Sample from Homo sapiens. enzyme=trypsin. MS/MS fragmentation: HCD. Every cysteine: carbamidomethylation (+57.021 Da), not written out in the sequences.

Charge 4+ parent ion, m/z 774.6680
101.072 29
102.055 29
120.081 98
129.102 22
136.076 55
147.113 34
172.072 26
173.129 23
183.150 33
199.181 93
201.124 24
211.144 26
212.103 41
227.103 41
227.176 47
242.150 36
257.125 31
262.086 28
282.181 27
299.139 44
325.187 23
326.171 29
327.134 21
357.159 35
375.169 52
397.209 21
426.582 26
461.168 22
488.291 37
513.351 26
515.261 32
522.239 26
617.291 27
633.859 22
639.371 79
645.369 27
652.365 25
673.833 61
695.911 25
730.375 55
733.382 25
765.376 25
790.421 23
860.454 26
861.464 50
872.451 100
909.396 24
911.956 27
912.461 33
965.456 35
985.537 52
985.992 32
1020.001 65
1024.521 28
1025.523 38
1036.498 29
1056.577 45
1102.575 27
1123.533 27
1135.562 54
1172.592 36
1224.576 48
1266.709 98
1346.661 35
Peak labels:
  101.072 imm. Q
  102.055 imm. E
  120.081 imm. F
  129.102 y1-H2O
  136.076 imm. Y
  147.113 y1
  199.181 a2
  201.124 y2-NH3
  227.176 b2
  242.150 int ALG
  282.181 int PLA
  325.187 int PNI
  326.171 int EVP
  633.859 y12(2+)
  652.365 y6
  673.833 b12(2+)
  730.375 b13(2+)
  872.451 y8
  985.537 y9
  1036.498 b9
  1056.577 y10
  1135.562 b10
  1266.709 y12
  1346.661 b12
Possible identities:
#1 LLSTEPHEEVPNILQQPLALGYFVSTAK via the M+1 peak - 0.90
Calculated monoisotopic mass: 3093.6387 Da | Matched intensity: 46% | Backbone bonds with an ion: 11 of 27 | Organism: Homo sapiens | Order not fixed by the main ion series: S3-E9, P11-N12, L14-Q16, P17-L18, G21-Y22, F23-A27